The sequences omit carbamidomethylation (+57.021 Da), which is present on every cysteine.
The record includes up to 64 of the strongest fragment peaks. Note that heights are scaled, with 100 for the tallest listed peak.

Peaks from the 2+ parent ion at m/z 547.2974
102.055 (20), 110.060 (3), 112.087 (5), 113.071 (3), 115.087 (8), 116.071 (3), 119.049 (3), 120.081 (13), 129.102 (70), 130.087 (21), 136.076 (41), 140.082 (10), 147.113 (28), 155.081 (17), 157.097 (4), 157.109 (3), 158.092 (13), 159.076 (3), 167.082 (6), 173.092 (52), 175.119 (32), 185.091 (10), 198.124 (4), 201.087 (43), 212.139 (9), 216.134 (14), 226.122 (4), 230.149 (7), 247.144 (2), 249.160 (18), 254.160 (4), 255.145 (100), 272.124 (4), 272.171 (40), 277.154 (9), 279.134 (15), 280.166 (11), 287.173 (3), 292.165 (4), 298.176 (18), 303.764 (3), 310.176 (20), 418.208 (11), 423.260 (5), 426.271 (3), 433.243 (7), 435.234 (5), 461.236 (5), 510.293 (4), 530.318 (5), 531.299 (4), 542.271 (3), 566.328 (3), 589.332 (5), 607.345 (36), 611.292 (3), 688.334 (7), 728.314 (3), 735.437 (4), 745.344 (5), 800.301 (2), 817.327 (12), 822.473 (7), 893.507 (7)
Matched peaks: 147.11 y1 | 310.18 y2 | 423.26 y3 | 510.29 y4 | 607.35 y5 | 735.44 y6 | 822.47 y7 | 893.51 y8 | 201.09 b2 | 272.12 b3 | 129.10 y1-H2O | 130.09 y1-NH3 | 292.17 y2-H2O | 589.33 y5-H2O | 173.09 a2 | 280.17 internal-PSI-H2O | 287.17 internal-ASK | 298.18 internal-PSI | 426.27 internal-KPSI | 461.24 internal-PSIY | 102.06 Imm-E | 136.08 Imm-Y
Best hit: AEASKPSIYK
Reliability: firm, 99%
Mods: none
Chemical formula: C49H80N12O16
Share of listed intensity explained: 48%
Bond coverage: 8 of 9
Neutral mass: 1092.580 Da
Order taken from the database: A1-E2

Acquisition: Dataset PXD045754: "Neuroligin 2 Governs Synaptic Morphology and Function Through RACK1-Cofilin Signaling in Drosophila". Sample source (organism): Drosophila melanogaster. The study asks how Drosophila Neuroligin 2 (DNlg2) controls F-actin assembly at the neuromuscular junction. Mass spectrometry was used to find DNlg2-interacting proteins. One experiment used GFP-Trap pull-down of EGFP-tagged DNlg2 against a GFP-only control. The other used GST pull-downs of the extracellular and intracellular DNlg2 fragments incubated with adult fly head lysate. Digestion protease: trypsin. The measurements used Q Exactive as the mass spectrometer and HCD for fragmentation.